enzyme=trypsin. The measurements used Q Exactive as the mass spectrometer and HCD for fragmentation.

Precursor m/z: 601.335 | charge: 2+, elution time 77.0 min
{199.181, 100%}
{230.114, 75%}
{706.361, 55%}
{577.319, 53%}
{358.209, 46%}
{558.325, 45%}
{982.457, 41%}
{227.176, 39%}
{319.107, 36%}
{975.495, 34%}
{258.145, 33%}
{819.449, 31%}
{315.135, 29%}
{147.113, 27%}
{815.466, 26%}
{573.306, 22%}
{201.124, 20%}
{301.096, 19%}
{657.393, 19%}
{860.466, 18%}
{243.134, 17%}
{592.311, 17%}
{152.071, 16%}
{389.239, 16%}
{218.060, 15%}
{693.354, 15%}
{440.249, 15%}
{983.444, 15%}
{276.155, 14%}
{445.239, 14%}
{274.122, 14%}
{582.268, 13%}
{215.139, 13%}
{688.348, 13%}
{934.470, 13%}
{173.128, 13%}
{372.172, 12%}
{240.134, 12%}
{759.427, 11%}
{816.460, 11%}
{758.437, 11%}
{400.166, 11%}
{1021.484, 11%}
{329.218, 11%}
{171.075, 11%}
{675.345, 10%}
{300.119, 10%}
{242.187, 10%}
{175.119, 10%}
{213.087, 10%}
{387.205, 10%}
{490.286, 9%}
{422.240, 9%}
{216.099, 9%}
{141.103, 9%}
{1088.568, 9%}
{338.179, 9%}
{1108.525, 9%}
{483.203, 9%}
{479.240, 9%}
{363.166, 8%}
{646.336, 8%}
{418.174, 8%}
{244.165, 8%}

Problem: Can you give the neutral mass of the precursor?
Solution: It is 1200.655 Da, since (m/z − 1.00728) × 2 gives that value.

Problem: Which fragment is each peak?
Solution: 230.114 = y2, 358.209 = y3, 558.325 = y5, 657.393 = y6, 758.437 = y7, 815.466 = y8, 975.495 = y9, 1088.568 = y10, 227.176 = b2, 387.205 = b3, 213.087 = y2-NH3, 479.240 = y9-H2O^2+, 199.181 = a2, 240.134 = internal GTV-H2O, 258.145 = internal GTV, 301.096 = internal C(+57.02)GT-H2O, 319.107 = internal C(+57.02)GT, 329.218 = internal SIK, 418.174 = internal C(+57.02)GTV

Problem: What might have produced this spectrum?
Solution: ILC(+57.02)GTVSIKPN (99%)

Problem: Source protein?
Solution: Flavin-containing monooxygenase 3 (Fmo3, Q9EQ76), residues 292 to 302.

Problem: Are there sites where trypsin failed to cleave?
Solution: No site was missed.